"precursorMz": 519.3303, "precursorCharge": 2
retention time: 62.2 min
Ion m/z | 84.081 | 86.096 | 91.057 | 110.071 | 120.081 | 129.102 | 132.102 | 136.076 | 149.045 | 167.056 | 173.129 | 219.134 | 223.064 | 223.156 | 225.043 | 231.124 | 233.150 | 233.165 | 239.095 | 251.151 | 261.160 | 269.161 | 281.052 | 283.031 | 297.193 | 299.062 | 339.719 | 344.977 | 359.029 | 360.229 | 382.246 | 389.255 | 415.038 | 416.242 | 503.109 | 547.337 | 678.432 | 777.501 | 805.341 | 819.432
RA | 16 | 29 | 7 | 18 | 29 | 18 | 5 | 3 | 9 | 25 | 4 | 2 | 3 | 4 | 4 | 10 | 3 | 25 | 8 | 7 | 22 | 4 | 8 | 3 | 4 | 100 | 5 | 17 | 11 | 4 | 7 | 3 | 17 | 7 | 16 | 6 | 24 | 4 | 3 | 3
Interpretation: FLVPAKHLL - 95%
Modifications: none; Error: +2.6 ppm; Share of listed intensity explained: 40%; Cleavages seen: 4 of 8; Protein: Rho guanine nucleotide exchange factor 40 (ARHGEF40, Q8TER5); Position in protein: 51-59; Protein's organism: Homo sapiens; Residues whose order the peaks leave open: F1-L2, P4-K6, H7-L8
Assignments:
  120.081 imm F
  86.096 imm L/I
  233.165 a2
  678.432 y6
  261.160 b2
  110.071 imm H
  84.081 imm K-NH3
  382.246 y3
  547.337 internal PAKHL
  132.102 y1
  339.719 y6^2
  777.501 y7
  360.229 b3
  297.193 internal PAK
  389.255 y7^2

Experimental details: The biological material was derived from Homo sapiens. Proteolytic digestion was not part of the sample preparation. Spectra were acquired by HCD fragmentation; the instrument was Orbitrap Fusion.